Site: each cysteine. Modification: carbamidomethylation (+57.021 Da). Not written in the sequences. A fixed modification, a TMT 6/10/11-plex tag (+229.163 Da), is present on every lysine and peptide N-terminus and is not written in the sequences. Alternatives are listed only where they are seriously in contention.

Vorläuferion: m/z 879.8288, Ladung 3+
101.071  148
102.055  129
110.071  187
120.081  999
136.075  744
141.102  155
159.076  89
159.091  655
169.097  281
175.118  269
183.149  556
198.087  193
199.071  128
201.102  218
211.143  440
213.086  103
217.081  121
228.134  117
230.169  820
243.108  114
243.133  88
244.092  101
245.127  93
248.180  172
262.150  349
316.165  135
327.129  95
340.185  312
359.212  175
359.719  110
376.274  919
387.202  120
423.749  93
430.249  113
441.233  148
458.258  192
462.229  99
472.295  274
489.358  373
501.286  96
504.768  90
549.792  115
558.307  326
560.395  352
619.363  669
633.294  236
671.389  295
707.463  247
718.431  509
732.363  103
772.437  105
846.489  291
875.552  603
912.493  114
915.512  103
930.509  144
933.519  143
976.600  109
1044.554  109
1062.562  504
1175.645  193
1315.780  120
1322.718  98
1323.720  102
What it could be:
#1 ELFVQSEIFPLETPAFAIK	very strong, 99%
PTMs: only the fixed ones
Elemental formula: C121[13C]8H199N23[15N]2O33
Precursor mass error: -8.5 ppm
Bonds covered: 15 of 18
Organism: Mus musculus
Stretches of unproven order: P10-E12, P14-A15
Fragment ions:
101.071  148 imm Q
102.055  129 imm E
110.071  187 none
120.081  999 imm F
136.075  744 none
141.102  155 internal PA-CO
159.076  89 none
159.091  655 none
169.097  281 internal PA
175.118  269 none
183.149  556 internal PL-CO
198.087  193 none
199.071  128 internal SE-H2O
201.102  218 none
211.143  440 internal PL
213.086  103 none
217.081  121 internal SE
228.134  117 internal VQ
230.169  820 intact tag
243.108  114 none
243.133  88 internal EI
244.092  101 none
245.127  93 internal FP
248.180  172 none
262.150  349 none
316.165  135 internal PAF
327.129  95 none
340.185  312 internal PLE
359.212  175 b1
359.719  110 none
376.274  919 y1
387.202  120 internal PAFA
423.749  93 none
430.249  113 none
441.233  148 internal PLET
458.258  192 none
462.229  99 none
472.295  274 b2
489.358  373 y2
501.286  96 none
504.768  90 none
549.792  115 none
558.307  326 none
560.395  352 y3
619.363  669 b3
633.294  236 none
671.389  295 none
707.463  247 y4
718.431  509 b4
732.363  103 none
772.437  105 none
846.489  291 b5
875.552  603 y6
912.493  114 none
915.512  103 b6-H2O
930.509  144 none
933.519  143 b6
976.600  109 y7
1044.554  109 b7-H2O
1062.562  504 b7
1175.645  193 b8
1315.780  120 y10
1322.718  98 b9
1323.720  102 b9 M+1

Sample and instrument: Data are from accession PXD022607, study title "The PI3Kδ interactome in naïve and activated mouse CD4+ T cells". The sample derives from Mus musculus. Proteins were proteolysed with trypsin. Acquisition details: instrument Q Exactive Plus, fragmentation HCD.